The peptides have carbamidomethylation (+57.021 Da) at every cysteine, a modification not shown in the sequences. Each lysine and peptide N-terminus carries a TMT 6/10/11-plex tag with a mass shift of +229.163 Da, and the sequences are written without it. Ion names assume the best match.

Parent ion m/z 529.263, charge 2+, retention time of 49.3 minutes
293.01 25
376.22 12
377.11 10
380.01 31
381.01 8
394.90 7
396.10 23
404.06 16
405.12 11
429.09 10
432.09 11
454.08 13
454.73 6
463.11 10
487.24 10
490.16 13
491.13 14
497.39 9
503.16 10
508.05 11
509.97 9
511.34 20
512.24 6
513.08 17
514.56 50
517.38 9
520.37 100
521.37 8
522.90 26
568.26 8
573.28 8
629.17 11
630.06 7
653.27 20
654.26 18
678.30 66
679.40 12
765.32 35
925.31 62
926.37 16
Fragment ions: 293.01 [y2], 380.01 [y3], 432.09 [b2], 678.30 [b4], 765.32 [b5], 925.31 [b6], 503.16 [a3], 520.37 [parent-H2O 2+], 381.01 [y3 13C], 679.40 [b4 13C], 926.37 [b6 13C]
What it could be:
- TTVFSCN 0.85
Molecular formula: C42[13C]4H73N10[15N]O15S; Share of listed intensity explained: 49%; Bond coverage: 4 of 6; Protein match: Fatty acid-binding protein 5 (Fabp5, Q05816); Termini: one end was not made by the enzyme; Stretches of unproven order: T1-T2, V3-F4

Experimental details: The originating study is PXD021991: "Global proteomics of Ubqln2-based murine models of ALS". Species listed for the study: Homo sapiens and Mus musculus. Sample conditions: material: hippocampus; tmt channels: Ubqln2 knockout and wild type littermates mixed; method: TMT10-plex SPS-MS3, Orbitrap Fusion; fraction: 7. Protease used: trypsin. The method of fragmentation was CID. Fragment tolerance: 0.5 m/z.